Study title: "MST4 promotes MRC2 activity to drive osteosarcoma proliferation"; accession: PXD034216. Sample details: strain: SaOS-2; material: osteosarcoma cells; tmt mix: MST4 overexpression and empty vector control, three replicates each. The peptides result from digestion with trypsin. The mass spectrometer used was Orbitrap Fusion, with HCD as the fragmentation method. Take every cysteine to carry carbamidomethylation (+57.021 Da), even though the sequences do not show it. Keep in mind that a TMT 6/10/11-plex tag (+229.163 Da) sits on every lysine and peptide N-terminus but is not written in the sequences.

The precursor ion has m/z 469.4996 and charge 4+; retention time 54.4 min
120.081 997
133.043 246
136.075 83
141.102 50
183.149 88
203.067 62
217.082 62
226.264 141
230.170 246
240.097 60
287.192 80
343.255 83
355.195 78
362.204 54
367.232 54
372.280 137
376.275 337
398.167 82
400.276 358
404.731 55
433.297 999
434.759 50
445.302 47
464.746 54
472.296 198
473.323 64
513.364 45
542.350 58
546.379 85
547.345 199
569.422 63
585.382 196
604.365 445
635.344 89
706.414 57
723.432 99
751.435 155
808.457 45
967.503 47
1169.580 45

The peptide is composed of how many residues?
Residue count: 13.

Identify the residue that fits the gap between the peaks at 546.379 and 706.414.
It works out to 160.035, which fits cysteine (C) with carbamidomethylation (residue mass 160.031).

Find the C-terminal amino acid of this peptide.
The residue is lysine (K).

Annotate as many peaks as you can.
- y1, 376.275
- y2, 433.297
- y3, 546.379
- y4, 706.414
- b1, 287.192
- b2, 400.276
- b3, 547.345
- b4, 604.365
- b5, 751.435
- b7, 967.503
- b9, 1169.580
- a2, 372.280
- internal-DS, 203.067
- internal-TD, 217.082
- Imm-F, 120.081
- Imm-C(cam), 133.043
- cleaved tag, 230.170

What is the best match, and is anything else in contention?
#1 GIFGFTDSDCIGK - very strong, 99%

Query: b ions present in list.
b1, b2, b3, b4, b5, b7 and b9.

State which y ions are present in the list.
y1, y2, y3 and y4.

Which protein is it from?
Tryptophan--tRNA ligase, cytoplasmic (WARS1, P23381), residues 265 to 277.

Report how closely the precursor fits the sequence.
Calculation gives m/z 469.4985, hence an error of +2.3 ppm.